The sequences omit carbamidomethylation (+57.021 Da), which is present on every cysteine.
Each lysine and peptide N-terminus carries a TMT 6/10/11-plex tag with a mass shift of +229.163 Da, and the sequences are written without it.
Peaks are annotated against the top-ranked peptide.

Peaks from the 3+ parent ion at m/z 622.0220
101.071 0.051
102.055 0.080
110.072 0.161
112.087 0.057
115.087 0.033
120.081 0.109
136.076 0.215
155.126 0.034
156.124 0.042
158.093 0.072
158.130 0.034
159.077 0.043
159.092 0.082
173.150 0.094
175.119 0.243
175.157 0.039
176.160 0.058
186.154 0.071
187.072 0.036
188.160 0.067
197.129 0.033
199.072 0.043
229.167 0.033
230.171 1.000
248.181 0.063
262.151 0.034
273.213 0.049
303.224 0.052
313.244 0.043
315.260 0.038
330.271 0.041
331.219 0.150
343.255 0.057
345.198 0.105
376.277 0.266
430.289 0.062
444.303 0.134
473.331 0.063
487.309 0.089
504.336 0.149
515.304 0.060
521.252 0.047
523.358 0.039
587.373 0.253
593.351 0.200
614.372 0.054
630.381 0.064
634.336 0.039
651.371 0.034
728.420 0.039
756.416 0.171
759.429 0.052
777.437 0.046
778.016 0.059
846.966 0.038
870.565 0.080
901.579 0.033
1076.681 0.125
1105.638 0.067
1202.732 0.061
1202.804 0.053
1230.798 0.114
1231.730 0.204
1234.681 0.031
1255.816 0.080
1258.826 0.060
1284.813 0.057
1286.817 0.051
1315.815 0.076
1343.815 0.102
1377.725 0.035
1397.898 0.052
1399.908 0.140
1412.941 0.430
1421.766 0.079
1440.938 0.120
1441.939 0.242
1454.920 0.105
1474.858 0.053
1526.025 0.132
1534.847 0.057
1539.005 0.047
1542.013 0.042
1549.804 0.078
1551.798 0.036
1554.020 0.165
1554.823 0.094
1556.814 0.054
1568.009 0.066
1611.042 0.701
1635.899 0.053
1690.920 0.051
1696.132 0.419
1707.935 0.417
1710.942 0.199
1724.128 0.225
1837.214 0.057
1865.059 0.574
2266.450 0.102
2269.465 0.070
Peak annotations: 101.071 Q immonium, 102.055 E immonium, 112.087 R-NH3 immonium, 158.093 y(1)-NH3, 159.092 W immonium, 175.119 y(1), 230.171 whole tag, 262.151 y(2), 303.224 a(1), 331.219 b(1), 444.303 b(2), 521.252 y(4), 630.381 b(3), 634.336 y(5), 759.429 b(4), 1105.638 y(7), 1234.681 y(8), 1315.815 a(7), 1343.815 b(7), 1474.858 b(8)
Peptide: TLWENKLMQSR
Conf.: 90%
Molecular formula: C77[13C]8H140N20[15N]2O22S
Theoretical neutral mass: 1863.0442 Da
Share of listed intensity explained: 22%
Bonds covered: 9 of 10
Organism: Homo sapiens
Neutral mass: 1863.044 Da

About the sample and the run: organism=Homo sapiens. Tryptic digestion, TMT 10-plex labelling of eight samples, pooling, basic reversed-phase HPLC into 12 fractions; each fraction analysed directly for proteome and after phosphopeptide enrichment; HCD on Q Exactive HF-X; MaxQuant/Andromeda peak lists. Sample conditions: strain: iPSC line with NKX2-1 GFP and SFTPC tdTomato reporters; material: iPSC-derived alveolar epithelial type 2 cells; genotype: doxycycline-inducible KRAS G12D in AAVS1; extract: whole proteome; tmt mix: doxycycline vs vehicle. The proteins had been digested by trypsin. The spectra were recorded on Q Exactive HF-X. Charge deconvolution was applied to those fragments whose charge was readable.